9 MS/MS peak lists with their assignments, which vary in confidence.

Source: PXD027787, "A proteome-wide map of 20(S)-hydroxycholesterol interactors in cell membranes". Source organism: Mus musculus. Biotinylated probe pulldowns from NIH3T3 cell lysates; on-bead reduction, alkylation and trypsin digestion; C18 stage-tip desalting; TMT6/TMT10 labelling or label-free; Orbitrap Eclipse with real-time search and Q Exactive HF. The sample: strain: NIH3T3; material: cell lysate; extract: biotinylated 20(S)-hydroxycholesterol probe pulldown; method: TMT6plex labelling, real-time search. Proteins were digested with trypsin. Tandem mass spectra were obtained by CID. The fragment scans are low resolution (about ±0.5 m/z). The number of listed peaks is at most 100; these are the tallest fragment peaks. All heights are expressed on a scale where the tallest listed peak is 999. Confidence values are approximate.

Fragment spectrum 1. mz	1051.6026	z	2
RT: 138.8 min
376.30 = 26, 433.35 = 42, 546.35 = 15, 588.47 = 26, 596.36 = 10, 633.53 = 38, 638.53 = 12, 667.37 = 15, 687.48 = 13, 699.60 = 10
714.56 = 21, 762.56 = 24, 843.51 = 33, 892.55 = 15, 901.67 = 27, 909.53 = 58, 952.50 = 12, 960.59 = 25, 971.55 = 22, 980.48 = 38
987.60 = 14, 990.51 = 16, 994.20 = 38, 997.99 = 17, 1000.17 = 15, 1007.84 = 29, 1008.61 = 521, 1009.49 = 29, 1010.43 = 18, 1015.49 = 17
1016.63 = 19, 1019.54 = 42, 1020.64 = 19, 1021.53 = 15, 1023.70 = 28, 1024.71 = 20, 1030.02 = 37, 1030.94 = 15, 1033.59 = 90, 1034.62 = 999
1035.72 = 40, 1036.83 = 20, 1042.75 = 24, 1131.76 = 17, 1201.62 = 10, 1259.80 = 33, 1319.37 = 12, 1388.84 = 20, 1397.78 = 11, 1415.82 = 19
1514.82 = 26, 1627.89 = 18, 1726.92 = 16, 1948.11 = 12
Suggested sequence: (+229.16)-AQGVEEGATETLVLVK(+229.16) (confidence 0.85) / another sequence or form (confidence 0.15)
Assignments: 376.30 (y1) | 588.47 (y3) | 714.56 (b5) | 843.51 (b6) | 901.67 (y6) | 971.55 (b8) | 1042.75 (precursor-H2O^2+) | 1201.62 (b10) | 1259.80 (y10) | 1397.78 (b12-H2O) | 1514.82 (b13) | 1627.89 (b14)

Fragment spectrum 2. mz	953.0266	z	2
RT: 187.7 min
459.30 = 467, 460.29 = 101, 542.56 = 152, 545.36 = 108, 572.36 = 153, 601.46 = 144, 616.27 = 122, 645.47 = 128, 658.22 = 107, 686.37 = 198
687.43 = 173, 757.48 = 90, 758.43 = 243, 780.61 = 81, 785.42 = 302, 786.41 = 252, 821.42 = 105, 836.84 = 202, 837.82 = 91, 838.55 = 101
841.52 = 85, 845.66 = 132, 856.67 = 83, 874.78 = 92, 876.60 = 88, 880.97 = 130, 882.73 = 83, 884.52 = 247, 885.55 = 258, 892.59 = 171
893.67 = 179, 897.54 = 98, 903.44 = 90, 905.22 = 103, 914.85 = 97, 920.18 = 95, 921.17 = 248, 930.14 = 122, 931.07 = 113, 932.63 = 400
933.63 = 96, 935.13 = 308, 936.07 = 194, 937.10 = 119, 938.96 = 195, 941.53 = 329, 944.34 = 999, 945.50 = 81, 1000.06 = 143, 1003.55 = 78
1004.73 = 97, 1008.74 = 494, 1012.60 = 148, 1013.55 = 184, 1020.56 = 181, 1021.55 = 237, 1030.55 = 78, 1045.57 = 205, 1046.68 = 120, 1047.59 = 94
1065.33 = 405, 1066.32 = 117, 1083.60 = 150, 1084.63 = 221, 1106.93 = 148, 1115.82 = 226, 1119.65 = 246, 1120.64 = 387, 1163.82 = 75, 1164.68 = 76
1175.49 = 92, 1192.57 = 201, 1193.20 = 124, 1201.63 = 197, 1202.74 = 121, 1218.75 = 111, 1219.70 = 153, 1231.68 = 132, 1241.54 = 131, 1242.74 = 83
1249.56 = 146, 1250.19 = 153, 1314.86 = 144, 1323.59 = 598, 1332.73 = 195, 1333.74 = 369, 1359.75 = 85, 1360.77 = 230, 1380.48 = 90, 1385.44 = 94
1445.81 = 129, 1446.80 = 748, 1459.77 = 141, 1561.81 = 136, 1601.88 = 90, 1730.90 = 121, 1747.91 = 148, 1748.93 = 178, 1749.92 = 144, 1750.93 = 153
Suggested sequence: (+229.16)-NDINVVQAFEVLASR at M+1 (confidence 0.55) / (+229.16)-NDINVVQ(+0.98)AFEVLASR (confidence 0.30) / (+229.16)-NDIN(+0.98)VVQAFEVLASR (confidence 0.10)
The 1 Da shift has two readings: isotope or deamidation.
Assignments (best match): 459.30 (b2) | 460.29 (b2 isotope) | 545.36 (y5) | 572.36 (b3) | 686.37 (b4) | 757.48 (a5) | 785.42 (b5) | 821.42 (y7) | 884.52 (b6) | 892.59 (y8) | 944.34 (precursor-NH3^2+) | 1003.55 (y9-NH3) | 1012.60 (b7) | 1020.56 (y9) | 1083.60 (b8) | 1119.65 (y10) | 1201.63 (y11-NH3) | 1202.74 (y11-NH3 isotope) | 1218.75 (y11) | 1332.73 (y12) | 1359.75 (b10) | 1445.81 (y13)

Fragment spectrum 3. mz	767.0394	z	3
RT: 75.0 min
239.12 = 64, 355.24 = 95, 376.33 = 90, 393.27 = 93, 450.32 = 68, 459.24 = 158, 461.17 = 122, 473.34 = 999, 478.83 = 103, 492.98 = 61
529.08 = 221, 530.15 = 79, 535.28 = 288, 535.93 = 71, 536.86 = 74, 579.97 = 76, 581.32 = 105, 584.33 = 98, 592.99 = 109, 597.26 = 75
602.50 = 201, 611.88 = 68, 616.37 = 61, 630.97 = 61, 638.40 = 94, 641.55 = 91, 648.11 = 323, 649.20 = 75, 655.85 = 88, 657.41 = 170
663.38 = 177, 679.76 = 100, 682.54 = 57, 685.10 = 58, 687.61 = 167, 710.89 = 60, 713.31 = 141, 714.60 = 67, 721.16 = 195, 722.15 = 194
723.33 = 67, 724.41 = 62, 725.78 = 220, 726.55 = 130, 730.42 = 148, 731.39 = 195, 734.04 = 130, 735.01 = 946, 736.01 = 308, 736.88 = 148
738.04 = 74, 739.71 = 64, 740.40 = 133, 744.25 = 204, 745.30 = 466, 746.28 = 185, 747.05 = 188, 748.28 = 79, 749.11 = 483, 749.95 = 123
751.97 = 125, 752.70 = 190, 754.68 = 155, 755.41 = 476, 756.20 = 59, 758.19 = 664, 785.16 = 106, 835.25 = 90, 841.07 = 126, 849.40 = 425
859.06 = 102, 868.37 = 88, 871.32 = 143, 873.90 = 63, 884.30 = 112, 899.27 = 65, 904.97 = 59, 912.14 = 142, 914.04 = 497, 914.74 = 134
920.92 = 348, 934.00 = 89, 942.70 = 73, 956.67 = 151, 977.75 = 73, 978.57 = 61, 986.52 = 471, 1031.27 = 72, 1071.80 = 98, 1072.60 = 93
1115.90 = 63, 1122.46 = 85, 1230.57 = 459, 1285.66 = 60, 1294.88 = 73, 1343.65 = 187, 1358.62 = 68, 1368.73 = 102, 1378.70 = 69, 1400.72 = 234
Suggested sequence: (+229.16)-NN(+0.98)GQNLDEDLGHC(+57.02)EPK(+229.16) (confidence 0.80) / (+229.16)-N(+0.98)NGQNLDEDLGHC(+57.02)EPK(+229.16) (confidence 0.15)
Positional isomers that this scan does not fully resolve.
Assignments (best match): 376.33 (y1) | 450.32 (y5^2+) | 459.24 (b2) | 473.34 (y2) | 478.83 (y6^2+) | 535.28 (y7^2+) | 592.99 (y8^2+) | 602.50 (y3) | 657.41 (y9^2+) | 663.38 (b10-H2O^2+) | 730.42 (a5) | 740.40 (b5-H2O) | 849.40 (b13^2+) | 871.32 (b6) | 904.97 (b14-H2O^2+) | 912.14 (y14-H2O^2+) | 914.04 (b14^2+) | 920.92 (y14^2+) | 986.52 (b7) | 1230.57 (b9) | 1343.65 (b10) | 1400.72 (b11)

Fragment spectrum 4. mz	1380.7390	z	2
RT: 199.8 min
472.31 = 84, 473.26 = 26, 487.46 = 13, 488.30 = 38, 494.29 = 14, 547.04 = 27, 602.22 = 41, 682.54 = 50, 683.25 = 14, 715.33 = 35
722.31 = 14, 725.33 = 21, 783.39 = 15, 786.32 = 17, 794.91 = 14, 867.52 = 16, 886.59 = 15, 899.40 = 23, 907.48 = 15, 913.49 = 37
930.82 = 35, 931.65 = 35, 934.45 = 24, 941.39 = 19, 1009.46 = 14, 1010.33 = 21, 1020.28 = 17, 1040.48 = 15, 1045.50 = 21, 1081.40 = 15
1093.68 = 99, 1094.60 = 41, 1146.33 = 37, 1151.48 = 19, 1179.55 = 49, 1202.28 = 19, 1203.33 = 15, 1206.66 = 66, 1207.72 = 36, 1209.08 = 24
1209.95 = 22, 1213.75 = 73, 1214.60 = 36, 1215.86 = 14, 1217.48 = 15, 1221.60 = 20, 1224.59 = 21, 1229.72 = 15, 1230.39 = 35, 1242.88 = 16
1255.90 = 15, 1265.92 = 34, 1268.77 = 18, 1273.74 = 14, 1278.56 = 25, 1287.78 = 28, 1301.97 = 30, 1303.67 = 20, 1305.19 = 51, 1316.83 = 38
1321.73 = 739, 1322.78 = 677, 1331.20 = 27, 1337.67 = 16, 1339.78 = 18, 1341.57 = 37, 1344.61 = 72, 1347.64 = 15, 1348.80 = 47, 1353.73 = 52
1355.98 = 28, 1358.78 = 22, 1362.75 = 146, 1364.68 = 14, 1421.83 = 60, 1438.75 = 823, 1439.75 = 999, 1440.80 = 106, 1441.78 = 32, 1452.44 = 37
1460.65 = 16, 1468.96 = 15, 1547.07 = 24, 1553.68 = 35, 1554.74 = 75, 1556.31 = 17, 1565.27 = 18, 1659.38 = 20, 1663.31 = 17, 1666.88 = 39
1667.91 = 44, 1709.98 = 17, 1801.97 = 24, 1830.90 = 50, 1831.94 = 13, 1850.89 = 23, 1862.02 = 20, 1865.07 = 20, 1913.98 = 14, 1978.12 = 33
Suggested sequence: (+229.16)-IEPLTFYLDPQWQLALNPSER at M+1 (confidence 0.85) / (+229.16)-IEPLTFYLDPQ(+0.98)WQLALNPSER (confidence 0.10)
The 1 Da shift has two readings: isotope or deamidation.
Assignments (best match): 472.31 (b2) | 473.26 (b2 isotope) | 488.30 (y4) | 602.22 (y5) | 682.54 (b4) | 715.33 (y6) | 899.40 (y8) | 1093.68 (b7) | 1094.60 (b7 isotope) | 1206.66 (b8) | 1207.72 (b8 isotope) | 1209.08 (y20^2+) | 1213.75 (y10) | 1214.60 (y10 isotope) | 1321.73 (b9) | 1322.78 (b9 isotope) | 1421.83 (y12-NH3) | 1438.75 (y12) | 1666.88 (y14) | 1667.91 (y14 isotope)

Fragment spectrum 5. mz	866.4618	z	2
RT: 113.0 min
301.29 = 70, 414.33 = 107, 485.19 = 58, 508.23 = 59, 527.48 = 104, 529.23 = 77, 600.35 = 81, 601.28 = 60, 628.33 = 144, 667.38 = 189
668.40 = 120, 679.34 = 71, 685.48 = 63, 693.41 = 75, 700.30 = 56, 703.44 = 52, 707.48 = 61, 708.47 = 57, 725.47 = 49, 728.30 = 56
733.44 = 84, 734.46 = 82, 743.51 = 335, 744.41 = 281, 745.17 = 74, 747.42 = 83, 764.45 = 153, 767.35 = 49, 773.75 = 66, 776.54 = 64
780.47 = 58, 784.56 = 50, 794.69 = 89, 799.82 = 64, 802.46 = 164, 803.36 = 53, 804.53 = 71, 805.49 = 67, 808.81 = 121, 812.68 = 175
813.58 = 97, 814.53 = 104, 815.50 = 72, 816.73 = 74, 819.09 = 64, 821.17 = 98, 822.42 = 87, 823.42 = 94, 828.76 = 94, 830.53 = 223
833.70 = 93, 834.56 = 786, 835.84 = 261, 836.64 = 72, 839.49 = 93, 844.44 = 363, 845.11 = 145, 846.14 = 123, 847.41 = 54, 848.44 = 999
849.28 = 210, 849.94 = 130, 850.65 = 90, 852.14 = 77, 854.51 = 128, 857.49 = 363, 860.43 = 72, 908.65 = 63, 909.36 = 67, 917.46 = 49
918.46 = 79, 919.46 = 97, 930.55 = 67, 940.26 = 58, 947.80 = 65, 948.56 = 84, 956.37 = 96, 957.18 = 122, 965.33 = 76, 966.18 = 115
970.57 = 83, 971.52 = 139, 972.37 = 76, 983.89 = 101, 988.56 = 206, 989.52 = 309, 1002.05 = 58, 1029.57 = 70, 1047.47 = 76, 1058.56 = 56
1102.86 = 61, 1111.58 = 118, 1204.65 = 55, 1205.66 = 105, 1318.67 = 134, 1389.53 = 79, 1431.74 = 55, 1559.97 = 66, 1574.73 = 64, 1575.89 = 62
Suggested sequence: (+229.16)-AILTDQPMVC(+57.02)TPR at M+1 (confidence 0.70) / another sequence or form (confidence 0.30)
Assignments: 301.29 (b1) | 414.33 (b2) | 527.48 (b3) | 600.35 (a4) | 628.33 (b4) | 725.47 (b5-H2O) | 743.51 (b5) | 854.51 (b6-NH3) | 860.43 (y7) | 970.57 (y8-H2O) | 971.52 (y8-NH3) | 972.37 (y8-NH3 isotope) | 988.56 (y8) | 1204.65 (y10)

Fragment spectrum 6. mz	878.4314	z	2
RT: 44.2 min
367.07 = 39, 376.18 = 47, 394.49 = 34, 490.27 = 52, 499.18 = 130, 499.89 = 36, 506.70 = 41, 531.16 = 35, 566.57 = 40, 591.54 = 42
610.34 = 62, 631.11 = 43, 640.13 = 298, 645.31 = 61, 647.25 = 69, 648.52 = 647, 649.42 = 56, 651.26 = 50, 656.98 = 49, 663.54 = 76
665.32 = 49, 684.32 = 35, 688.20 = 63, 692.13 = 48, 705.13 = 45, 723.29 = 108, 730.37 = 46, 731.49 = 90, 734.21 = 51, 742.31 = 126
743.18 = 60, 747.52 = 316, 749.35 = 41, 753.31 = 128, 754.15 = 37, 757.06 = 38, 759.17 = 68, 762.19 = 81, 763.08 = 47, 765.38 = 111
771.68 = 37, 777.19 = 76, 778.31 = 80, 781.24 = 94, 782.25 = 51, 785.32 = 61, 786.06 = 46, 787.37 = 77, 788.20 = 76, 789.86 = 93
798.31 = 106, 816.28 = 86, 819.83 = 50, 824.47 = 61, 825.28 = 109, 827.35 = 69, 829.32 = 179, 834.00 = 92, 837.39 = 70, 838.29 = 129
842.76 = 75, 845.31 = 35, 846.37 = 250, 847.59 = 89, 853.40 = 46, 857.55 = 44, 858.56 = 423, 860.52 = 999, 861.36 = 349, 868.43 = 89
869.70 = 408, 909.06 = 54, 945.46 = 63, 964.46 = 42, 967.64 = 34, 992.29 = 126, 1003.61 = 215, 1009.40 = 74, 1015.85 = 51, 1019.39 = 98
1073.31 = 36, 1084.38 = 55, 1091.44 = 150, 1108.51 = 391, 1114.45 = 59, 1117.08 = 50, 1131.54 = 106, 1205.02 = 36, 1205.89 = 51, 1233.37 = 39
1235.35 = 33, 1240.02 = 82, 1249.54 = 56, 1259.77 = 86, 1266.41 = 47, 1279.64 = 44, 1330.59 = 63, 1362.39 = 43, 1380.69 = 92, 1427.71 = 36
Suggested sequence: M(+15.99)YDAQQQQVGTNK(+229.16) (confidence 0.99)
Assignments: 490.27 (y2) | 591.54 (y3) | 648.52 (y4) | 649.42 (y4 isotope) | 747.52 (y5) | 753.31 (b6) | 754.15 (b6 isotope) | 853.40 (a7) | 857.55 (y6-H2O) | 858.56 (y6-NH3) | 869.70 (precursor-H2O^2+) | 1003.61 (y7) | 1009.40 (b8) | 1091.44 (b9-NH3) | 1108.51 (b9) | 1131.54 (y8) | 1249.54 (b11-NH3) | 1259.77 (y9) | 1380.69 (b12) | 1427.71 (y11-H2O)

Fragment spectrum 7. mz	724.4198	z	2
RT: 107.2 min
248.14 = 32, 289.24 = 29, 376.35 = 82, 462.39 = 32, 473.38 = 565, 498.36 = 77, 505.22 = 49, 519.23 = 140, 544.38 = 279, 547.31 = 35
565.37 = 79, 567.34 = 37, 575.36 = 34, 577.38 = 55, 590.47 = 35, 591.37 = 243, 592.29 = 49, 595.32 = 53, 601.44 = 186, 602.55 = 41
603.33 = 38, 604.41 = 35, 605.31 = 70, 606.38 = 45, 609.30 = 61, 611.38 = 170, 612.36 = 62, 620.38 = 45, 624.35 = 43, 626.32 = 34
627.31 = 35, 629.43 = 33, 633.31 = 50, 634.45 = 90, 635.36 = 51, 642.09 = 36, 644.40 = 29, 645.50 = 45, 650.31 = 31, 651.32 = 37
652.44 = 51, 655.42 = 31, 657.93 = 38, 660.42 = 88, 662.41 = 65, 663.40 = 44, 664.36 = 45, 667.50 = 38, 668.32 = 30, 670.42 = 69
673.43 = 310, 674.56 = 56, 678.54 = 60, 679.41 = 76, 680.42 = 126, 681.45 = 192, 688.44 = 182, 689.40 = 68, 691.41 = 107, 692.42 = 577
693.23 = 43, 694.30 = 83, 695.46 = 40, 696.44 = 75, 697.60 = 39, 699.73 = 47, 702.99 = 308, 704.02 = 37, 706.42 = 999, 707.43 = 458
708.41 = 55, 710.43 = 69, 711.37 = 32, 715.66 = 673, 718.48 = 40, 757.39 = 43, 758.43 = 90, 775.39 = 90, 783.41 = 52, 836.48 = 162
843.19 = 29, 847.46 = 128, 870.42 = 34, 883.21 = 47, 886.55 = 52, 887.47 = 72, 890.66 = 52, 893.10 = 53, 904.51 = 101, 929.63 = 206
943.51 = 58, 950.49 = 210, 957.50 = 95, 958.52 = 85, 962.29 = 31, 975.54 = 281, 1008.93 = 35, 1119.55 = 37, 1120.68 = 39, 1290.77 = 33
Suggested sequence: ILTGLNYEAPK(+229.16) (confidence 0.99)
Assignments: 376.35 (y1) | 473.38 (y2) | 498.36 (b5) | 544.38 (y3) | 595.32 (b6-NH3) | 611.38 (y9^2+) | 655.42 (y4-H2O) | 673.43 (y4) | 674.56 (y4 isotope) | 715.66 (precursor-H2O^2+) | 757.39 (b7-H2O) | 758.43 (b7-NH3) | 775.39 (b7) | 836.48 (y5) | 886.55 (b8-H2O) | 887.47 (b8-NH3) | 904.51 (b8) | 950.49 (y6) | 957.50 (b9-H2O) | 975.54 (b9) | 1120.68 (y8)

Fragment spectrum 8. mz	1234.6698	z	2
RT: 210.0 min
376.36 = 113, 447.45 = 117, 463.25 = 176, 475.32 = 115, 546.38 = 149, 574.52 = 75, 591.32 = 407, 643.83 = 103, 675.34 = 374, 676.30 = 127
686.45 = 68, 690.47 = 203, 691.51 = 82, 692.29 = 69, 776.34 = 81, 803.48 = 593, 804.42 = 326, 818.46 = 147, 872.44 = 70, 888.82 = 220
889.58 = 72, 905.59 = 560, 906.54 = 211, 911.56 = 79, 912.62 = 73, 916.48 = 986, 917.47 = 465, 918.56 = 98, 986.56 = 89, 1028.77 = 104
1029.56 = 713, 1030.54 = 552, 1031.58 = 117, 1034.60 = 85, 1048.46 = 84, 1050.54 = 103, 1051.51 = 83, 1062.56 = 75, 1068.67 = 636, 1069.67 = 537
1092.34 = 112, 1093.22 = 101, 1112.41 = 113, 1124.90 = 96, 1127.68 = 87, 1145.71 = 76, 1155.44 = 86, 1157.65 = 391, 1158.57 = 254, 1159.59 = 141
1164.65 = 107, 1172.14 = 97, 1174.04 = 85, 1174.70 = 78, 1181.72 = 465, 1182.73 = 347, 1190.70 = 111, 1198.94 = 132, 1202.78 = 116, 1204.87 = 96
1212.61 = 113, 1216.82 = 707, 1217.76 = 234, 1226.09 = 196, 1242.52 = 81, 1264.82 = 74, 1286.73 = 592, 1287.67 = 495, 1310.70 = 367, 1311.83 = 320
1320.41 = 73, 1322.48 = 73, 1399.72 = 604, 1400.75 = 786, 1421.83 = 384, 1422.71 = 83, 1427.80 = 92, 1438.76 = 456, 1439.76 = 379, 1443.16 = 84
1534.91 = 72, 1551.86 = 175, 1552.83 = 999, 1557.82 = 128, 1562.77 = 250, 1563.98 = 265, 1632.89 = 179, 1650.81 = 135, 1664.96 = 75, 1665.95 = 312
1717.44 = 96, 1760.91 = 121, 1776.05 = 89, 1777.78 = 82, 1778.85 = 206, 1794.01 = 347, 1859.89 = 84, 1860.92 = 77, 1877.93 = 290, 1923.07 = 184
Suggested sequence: (+229.16)-NMAEQIIQEIYSQVQSK(+229.16) at M+1 (confidence 0.50) / (+229.16)-NMAEQIIQ(+0.98)EIYSQVQSK(+229.16) (confidence 0.25) / (+229.16)-NMAEQ(+0.98)IIQEIYSQVQSK(+229.16) (confidence 0.20)
The 1 Da shift has two readings: isotope or deamidation.
Assignments (best match): 376.36 (y1) | 463.25 (y2) | 475.32 (b2) | 546.38 (b3) | 591.32 (y3 or y8^2+) | 675.34 (b4) | 676.30 (b4 isotope) | 690.47 (y4) | 691.51 (y4 isotope) | 776.34 (y11^2+) | 803.48 (b5) | 804.42 (b5 isotope) | 818.46 (y5) | 905.59 (y6) | 906.54 (y6 isotope) | 916.48 (b6) | 917.47 (b6 isotope) | 1029.56 (b7) | 1030.54 (b7 isotope) | 1050.54 (y7-H2O) | 1051.51 (y7-H2O isotope) | 1062.56 (y16^2+) | 1068.67 (y7) | 1069.67 (y7 isotope) | 1157.65 (b8) | 1158.57 (b8 isotope) | 1164.65 (y8-NH3) | 1181.72 (y8) | 1182.73 (y8 isotope) | 1286.73 (b9) | 1287.67 (b9 isotope) | 1310.70 (y9) | 1311.83 (y9 isotope) | 1399.72 (b10) | 1438.76 (y10) | 1439.76 (y10 isotope) | 1551.86 (y11) | 1562.77 (b11) | 1632.89 (b12-NH3) | 1664.96 (y12) | 1760.91 (b13-NH3) | 1777.78 (b13) | 1859.89 (b14-NH3) | 1860.92 (b14-NH3 isotope)

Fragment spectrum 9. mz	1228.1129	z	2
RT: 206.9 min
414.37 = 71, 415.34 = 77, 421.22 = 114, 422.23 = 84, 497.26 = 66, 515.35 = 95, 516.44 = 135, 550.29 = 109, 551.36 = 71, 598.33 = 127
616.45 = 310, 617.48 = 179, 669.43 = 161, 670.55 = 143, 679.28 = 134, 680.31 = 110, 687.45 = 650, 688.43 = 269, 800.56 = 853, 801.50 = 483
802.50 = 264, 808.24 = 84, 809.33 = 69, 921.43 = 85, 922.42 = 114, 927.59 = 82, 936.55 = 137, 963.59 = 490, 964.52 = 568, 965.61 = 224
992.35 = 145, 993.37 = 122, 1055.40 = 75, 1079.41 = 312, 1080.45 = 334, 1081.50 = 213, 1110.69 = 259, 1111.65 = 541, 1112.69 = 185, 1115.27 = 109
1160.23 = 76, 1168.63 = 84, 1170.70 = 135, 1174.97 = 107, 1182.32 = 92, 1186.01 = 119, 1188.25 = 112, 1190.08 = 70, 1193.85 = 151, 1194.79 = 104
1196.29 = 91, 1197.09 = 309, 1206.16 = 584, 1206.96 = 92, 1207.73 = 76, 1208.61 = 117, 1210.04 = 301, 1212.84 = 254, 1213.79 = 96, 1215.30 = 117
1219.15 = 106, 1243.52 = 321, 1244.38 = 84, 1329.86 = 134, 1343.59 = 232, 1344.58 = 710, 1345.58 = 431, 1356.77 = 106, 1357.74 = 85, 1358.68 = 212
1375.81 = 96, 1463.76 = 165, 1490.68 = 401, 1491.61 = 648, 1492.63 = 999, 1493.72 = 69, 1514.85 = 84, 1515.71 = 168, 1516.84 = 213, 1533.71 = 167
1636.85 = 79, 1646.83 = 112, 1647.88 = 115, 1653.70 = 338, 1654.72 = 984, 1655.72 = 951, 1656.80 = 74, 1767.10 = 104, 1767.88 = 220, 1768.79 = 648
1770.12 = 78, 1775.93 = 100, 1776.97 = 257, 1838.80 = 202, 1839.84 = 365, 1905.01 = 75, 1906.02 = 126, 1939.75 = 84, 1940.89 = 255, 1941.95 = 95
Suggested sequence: (+229.16)-LATTALYFTYSALEEEMDR at M+2 (confidence 0.99)
Assignments: 414.37 (b2) | 421.22 (y3) | 497.26 (b3-H2O) | 515.35 (b3) | 550.29 (y4) | 598.33 (b4-H2O) | 616.45 (b4) | 669.43 (b5-H2O) | 679.28 (y5) | 687.45 (b5) | 688.43 (b5 isotope) | 800.56 (b6) | 801.50 (b6 isotope) | 808.24 (y6) | 921.43 (y7) | 963.59 (b7) | 992.35 (y8) | 1079.41 (y9) | 1110.69 (b8) | 1343.59 (y11) | 1356.77 (b10-H2O) | 1357.74 (b10-H2O isotope) | 1490.68 (y12) | 1514.85 (b12-H2O) | 1653.70 (y13)